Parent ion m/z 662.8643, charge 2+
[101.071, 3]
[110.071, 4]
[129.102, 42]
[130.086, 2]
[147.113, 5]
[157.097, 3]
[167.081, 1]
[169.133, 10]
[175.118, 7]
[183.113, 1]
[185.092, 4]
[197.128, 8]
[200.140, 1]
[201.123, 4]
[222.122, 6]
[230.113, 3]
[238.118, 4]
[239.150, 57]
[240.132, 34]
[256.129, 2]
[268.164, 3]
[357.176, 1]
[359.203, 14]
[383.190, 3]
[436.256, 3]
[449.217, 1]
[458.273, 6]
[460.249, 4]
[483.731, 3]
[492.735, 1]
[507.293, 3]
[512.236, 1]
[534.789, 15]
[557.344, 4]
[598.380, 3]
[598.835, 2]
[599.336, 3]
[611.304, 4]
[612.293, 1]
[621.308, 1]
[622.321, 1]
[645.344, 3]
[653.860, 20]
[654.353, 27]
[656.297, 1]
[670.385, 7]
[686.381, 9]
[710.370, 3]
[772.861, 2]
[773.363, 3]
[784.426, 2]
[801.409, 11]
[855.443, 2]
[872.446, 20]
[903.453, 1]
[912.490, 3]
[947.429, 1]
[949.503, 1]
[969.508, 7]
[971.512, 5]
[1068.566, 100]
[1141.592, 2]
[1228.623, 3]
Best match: QKPVADEVVPSR
Estimated confidence: 0.99
Mass error: -0.5 ppm
Bonds covered: 10 of 11
Interpreted peaks: 101.071 is a1 | 157.097 is int. PS-CO | 167.081 is int. PS-H2O | 169.133 is int. PV-CO | 175.118 is y1 | 185.092 is int. PS | 197.128 is int. PV | 239.150 is b2-H2O | 240.132 is b2-NH3 | 268.164 is int. PVA | 359.203 is y3 | 383.190 is int. PVAD | 436.256 is b4-NH3 | 458.273 is y4 | 507.293 is b5-NH3 | 512.236 is int. PVADE | 534.789 is y10++ | 557.344 is y5 | 598.835 is y11++ | 599.336 is y11++ 13C | 611.304 is int. PVADEV | 622.321 is b6-NH3 | 653.860 is p-H2O++ | 654.353 is p-NH3++ | 686.381 is y6 | 801.409 is y7 | 872.446 is y8 | 949.503 is b9-NH3 | 971.512 is y9 | 1068.566 is y10

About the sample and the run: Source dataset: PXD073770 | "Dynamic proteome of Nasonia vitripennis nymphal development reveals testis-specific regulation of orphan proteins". Species: Nasonia vitripennis. Digestion enzyme: trypsin. Mass spectrometer: Q Exactive HF.